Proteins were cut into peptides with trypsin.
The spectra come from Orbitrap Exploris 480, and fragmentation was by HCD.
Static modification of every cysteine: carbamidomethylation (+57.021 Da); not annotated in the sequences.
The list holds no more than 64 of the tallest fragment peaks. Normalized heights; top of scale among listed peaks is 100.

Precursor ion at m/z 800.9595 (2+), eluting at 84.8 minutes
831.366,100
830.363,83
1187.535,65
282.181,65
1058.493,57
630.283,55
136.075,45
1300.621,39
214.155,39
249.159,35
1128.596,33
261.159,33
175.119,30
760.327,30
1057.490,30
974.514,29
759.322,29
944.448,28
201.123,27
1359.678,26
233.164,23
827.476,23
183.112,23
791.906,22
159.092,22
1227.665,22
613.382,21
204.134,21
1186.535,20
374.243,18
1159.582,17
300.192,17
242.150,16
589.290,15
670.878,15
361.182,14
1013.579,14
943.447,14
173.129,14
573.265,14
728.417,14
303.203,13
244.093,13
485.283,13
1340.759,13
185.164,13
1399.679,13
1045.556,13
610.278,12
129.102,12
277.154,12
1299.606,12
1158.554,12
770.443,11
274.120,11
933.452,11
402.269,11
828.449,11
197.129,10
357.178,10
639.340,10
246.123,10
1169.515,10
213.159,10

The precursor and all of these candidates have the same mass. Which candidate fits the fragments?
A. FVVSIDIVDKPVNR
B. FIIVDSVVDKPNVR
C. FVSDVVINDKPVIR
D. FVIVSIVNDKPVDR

The answer is B.

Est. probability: 99%
Marked peaks: y(1) (175.119), y(4) (485.283), y(5) (613.382), y(6) (728.417), y(7) (827.476), y(9) (1013.579), y(10) (1128.596), y(11) (1227.665), y(12) (1340.759), y(12)^2+ (670.878), b(2) (261.159), b(3) (374.243), a(2) (233.164)
Apparently also in the isolation window: VTVLENIAEGPDADR, charge 2, m/z 799.90; its peaks: b(2) (201.123), b(3) (300.192), y(3) (361.182), y(5) (573.265), y(6) (630.283), y(7) (759.322), y(8) (830.363), y(9) (943.447), y(10) (1057.490), y(11) (1186.535)